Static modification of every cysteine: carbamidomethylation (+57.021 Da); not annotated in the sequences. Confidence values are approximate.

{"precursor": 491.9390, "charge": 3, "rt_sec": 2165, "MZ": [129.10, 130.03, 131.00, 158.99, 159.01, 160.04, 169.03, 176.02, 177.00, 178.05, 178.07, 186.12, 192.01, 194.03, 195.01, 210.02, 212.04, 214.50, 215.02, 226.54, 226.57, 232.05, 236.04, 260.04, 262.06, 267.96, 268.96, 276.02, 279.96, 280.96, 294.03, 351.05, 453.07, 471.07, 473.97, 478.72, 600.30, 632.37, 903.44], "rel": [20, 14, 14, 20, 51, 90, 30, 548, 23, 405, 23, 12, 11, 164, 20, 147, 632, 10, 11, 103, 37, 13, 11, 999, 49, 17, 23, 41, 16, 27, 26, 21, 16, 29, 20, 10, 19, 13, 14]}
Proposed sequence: NRESILESLKER, probability 0.60
Observed mass: 1472.795 Da
Annotation:
632.37 y5
600.30 b5

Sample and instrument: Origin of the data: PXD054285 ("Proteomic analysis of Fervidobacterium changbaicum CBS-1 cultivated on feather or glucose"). Species sampled: Fervidobacterium changbaicum. Recorded for this sample: strain: CBS-1; genome: CP026721. Digest: trypsin. Data were collected on Orbitrap Exploris 480.